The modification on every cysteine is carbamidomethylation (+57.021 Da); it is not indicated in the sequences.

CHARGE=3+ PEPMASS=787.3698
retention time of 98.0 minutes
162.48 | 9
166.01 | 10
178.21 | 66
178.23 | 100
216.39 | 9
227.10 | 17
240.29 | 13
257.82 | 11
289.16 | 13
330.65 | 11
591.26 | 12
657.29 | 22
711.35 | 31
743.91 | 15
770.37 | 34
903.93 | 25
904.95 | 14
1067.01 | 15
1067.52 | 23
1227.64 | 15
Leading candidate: [Acetyl]-ADPEVCCFITK[GG]ILCAHGGR
Match confidence: strong
Mods: acetylation on the N-terminus and a diglycine remnant of ubiquitin on K11
Monoisotopic mass: 2359.0871 Da
Mass error: +0.2 ppm
Bonds covered: 6 of 18
Organism: Homo sapiens
Order taken from the database: A1-D2, P3-V5, F8-I12, C14-H16, G17-R19
Explained peaks:
  289.16 y3
  657.29 y6
  711.35 y17+++
  743.91 y12++
  770.37 y7
  903.93 y14++

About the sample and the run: The biological source of the sample is Homo sapiens. HEK293T lysates trypsin-digested; K-ε-GG ubiquitin remnant peptides enriched (PTMScan kit); EASY-nLC 1200 C18 120-min gradient; Orbitrap Fusion Lumos DDA, HCD 30%. Sample conditions: strain: HEK293T; material: cells; extract: K-ε-GG ubiquitin remnant peptide enrichment. Digest: trypsin. The measurements used Orbitrap Fusion Lumos as the mass spectrometer and HCD for fragmentation.